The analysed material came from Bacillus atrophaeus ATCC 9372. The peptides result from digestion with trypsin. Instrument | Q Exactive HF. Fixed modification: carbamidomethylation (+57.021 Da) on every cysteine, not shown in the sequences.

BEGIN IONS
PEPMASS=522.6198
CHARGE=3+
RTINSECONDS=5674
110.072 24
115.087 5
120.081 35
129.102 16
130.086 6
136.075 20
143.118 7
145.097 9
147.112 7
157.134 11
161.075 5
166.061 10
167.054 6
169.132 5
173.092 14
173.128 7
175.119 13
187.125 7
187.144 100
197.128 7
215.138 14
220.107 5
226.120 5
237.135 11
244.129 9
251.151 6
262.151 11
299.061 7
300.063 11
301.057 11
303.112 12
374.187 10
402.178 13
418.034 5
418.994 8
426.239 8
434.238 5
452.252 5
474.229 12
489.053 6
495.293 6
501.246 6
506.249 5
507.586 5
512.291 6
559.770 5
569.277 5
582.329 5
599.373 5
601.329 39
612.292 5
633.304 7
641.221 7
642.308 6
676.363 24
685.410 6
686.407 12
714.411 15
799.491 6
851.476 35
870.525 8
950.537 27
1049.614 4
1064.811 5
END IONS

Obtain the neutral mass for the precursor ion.
Neutral mass: 1564.838 Da; formula: (m/z − 1.00728) × 3.

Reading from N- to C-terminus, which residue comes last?
R, arginine.

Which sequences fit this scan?
TLGMNVVHLPELSR 99%

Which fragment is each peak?
110.07 -> H immonium, 175.12 -> y1, 187.14 -> a2, 197.13 -> b2-H2O, 215.14 -> b2, 237.14 -> int. VH, 244.13 -> y4-NH3^2+, 251.15 -> int. HL, 262.15 -> y2, 303.11 -> int. GMN, 402.18 -> int. GMNV, 426.24 -> y7^2+, 582.33 -> y10^2+, 601.33 -> y5, 676.36 -> y12^2+, 714.41 -> y6, 851.48 -> y7, 950.54 -> y8, 1049.61 -> y9

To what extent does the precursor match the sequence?
We calculate m/z 522.6205, so the error is -1.3 ppm.

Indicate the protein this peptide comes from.
Carbon starvation protein CstA (BATR1942_12115, A0ABM5LZZ6), residues 368 to 381.

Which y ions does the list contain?
y1, y2, y5, y6, y7, y8, y9, y10 and y12.